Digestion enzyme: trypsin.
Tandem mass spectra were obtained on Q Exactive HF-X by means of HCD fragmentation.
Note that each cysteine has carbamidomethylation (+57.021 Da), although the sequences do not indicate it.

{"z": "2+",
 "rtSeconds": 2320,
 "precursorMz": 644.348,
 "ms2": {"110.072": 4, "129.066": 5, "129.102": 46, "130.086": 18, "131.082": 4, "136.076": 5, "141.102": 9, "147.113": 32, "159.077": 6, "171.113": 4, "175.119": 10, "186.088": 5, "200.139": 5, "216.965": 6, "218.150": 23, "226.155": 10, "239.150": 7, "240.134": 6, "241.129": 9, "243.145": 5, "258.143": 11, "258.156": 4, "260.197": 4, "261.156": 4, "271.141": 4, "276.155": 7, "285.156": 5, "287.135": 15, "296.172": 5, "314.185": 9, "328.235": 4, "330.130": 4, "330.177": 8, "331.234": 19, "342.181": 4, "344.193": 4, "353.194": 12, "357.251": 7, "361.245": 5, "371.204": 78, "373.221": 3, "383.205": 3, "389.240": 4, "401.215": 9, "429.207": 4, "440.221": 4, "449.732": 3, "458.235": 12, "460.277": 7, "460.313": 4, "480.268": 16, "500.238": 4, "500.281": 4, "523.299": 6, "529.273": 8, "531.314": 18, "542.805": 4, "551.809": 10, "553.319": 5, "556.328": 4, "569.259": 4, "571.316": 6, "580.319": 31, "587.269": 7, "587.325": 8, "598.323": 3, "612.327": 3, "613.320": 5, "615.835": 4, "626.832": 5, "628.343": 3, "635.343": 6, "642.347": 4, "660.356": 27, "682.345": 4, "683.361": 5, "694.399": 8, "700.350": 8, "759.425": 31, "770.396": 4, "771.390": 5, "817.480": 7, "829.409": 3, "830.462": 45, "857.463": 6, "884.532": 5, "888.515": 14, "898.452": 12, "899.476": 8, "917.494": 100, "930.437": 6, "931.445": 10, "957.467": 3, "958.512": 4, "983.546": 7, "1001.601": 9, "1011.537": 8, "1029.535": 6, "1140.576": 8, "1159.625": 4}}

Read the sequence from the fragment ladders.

The precursor ion at m/z 644.348 carries charge 2+, so its neutral mass is 1286.681 Da.

y series | from C-terminus | start H2O + H+ (19.018):
y1 147.113: +128.095 = K
y2 218.150: +71.037 = A
y3 331.234: +113.084 = L/I
y4 460.277: +129.043 = E
y5 531.314: +71.037 = A
y6 660.356: +129.042 = E
y7 759.425: +99.069 = V
y8 830.462: +71.037 = A
y9 917.494: +87.032 = S
y(n) 1159.625: +242.131 = a gap that could be E + L/I, or K + N
MH+ exceeds the last y ion by 128.06, corresponding to a gap that could be Q, or A + G

The b ladder begins at 1.007 (a proton) and is read from the N-terminus:
b(n) 129.066: +128.059 = a gap that could be Q, or A + G
b(n) 371.204: +242.138 = a gap that could be E + L/I, or K + N
b(n) 458.235: +87.031 = S
b(n) 529.273: +71.038 = A
b(n) 628.343: +99.070 = V
b(n) 957.467: +329.124 = an unread stretch
Gap between the last b ion and the whole peptide (MH+, less water): 312.21 = tentatively R + R

What the steps support is [128.059 Da][242.138 Da]SAVEAELAK; they leave the rest open. L = Leu or Ile.

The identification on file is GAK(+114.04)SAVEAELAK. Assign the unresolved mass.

128.059: GA, 128.059 by calculation
242.138: K(+114.04), 242.138 by calculation
Peptide mass: 1286.683 Da (calculated).

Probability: 0.99
Explained peaks:
  129.066 b2
  129.102 y1-H2O
  130.086 y1-NH3
  131.082 internal-SA-CO
  147.113 y1
  159.077 internal-SA
  171.113 internal-AV
  200.139 y2-H2O
  218.150 y2
  240.134 internal-SAV-H2O
  258.143 internal-SAV
  314.185 internal-AK(+114.04)
  330.130 internal-EAE
  330.177 internal-K(+114.04)S
  331.234 y3
  353.194 b3-H2O
  371.204 b3
  383.205 internal-AK(+114.04)S-H2O
  401.215 internal-AK(+114.04)S
  440.221 b4-H2O
  458.235 b4
  460.277 y4
  500.281 internal-K(+114.04)SAV
  529.273 b5
  531.314 y5
  571.316 y10-H2O++
  580.319 y10++
  615.835 y11++
  628.343 b6
  635.343 precursor-H2O++
  642.347 y6-H2O
  660.356 y6
  759.425 y7
  830.462 y8
  899.476 y9-H2O
  917.494 y9
  957.467 b9
  1159.625 y10